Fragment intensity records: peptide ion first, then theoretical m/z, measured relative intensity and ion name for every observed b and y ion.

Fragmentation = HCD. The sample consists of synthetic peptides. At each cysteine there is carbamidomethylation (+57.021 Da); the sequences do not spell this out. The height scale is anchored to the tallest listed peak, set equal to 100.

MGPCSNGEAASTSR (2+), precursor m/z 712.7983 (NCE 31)
175.12 3 y1
189.07 2 b2
262.15 3 y2
286.12 6 b3
363.20 5 y3
446.15 1 b4
450.23 12 y4
521.27 12 y5
533.18 1 b5
570.24 3 y11++
592.30 19 y6
618.77 100 y12++
647.28 24 y13++
721.35 9 y7
778.37 28 y8
892.41 24 y9
979.44 46 y10
1139.47 20 y11
1236.53 4 y12
1293.55 4 y13

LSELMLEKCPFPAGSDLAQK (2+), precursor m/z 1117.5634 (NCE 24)
147.11 11 y1
275.17 30 y2
330.17 25 b3
346.21 27 y3
443.25 20 b4
459.29 42 y4
574.29 41 b5
687.37 30 b6
718.37 18 y7
816.42 37 b7
830.92 22 y15++
886.46 100 y9
896.44 19 y16++
944.51 18 b8
952.98 26 y17++
1033.53 15 y10
1044.51 16 b19++
1104.54 68 b9
1130.58 94 y11
1290.61 81 y12
1348.66 51 b11
1418.71 35 y13
1547.75 23 y14

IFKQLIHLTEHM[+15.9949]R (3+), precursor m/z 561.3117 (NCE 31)
175.12 12 y1
261.16 20 b2
322.15 3 y2
345.16 2 y5++
389.25 2 b3
401.70 8 y6++
440.77 18 b7++
459.21 9 y3
470.23 19 y7++
497.32 2 b8++
517.31 5 b4
526.77 8 y8++
547.84 2 b9++
583.31 14 y9++
588.26 6 y4
630.40 9 b5
647.34 45 y10++
689.30 39 y5
711.39 100 y11++
743.48 5 b6
754.41 3 b12++
784.92 47 y12++
802.39 24 y6
939.45 17 y7
1052.53 4 y8
1165.61 3 y9

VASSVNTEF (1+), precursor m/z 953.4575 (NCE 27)
166.09 3 y1
171.11 23 b2
258.14 30 b3
295.13 33 y2
345.18 73 b4
396.18 27 y3
510.22 85 y4
558.29 100 b6
609.29 25 y5
659.34 82 b7
696.32 11 y6
783.35 31 y7
788.38 83 b8
854.39 9 y8

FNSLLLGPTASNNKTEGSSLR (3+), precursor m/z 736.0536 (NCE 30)
175.12 6 y1
262.12 5 b2
288.20 1 y2
349.15 4 b3
375.19 6 y7++
462.23 7 b4
496.26 1 y9++
519.29 7 y5
575.32 5 b5
596.80 5 y11++
632.32 6 y12++
648.33 5 y6
682.84 4 y13++
731.37 39 y14++
749.38 11 y7
759.88 100 y15++
816.42 67 y16++
872.95 13 b17++
872.96 13 y17++
877.47 3 y8
916.46 16 b18++
991.52 3 y9
1105.56 4 y10
1192.59 6 y11
1263.63 4 y12
1461.73 2 y14
1518.75 4 y15

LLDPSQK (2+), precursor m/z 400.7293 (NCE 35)
147.11 19 y1
227.18 28 b2
275.17 3 y2
342.20 4 b3
344.19 2 y6++
459.26 37 y4
574.28 100 y5
687.37 26 y6

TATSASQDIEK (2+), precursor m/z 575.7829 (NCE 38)
147.11 37 y1
173.09 100 b2
274.14 14 b3
276.16 22 y2
389.24 30 y3
504.27 18 y4
632.33 16 y5
719.36 75 y6
790.39 74 y7
877.43 71 y8
978.47 59 y9

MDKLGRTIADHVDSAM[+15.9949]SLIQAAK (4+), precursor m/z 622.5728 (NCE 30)
147.11 53 y1
218.15 26 y2
247.07 8 b2
289.19 24 y3
413.55 10 b11+++
417.25 37 y4
439.24 8 y8++
484.91 52 b13+++
488.25 8 b4
513.92 65 b14+++
530.33 99 y5
537.60 23 b15+++
551.29 35 b10++
586.62 41 b16+++
615.63 11 b17+++
619.82 56 b11++
643.41 29 y6
648.34 8 y18+++
667.35 8 y19+++
669.35 23 b12++
705.04 7 y20+++
726.87 35 b13++
730.45 100 y7
747.74 11 y21+++
770.38 28 b14++
786.08 36 y22+++
805.90 68 b15++
877.48 46 y8
879.42 30 b16++
922.94 34 b17++
979.48 10 b18++
1150.58 21 y11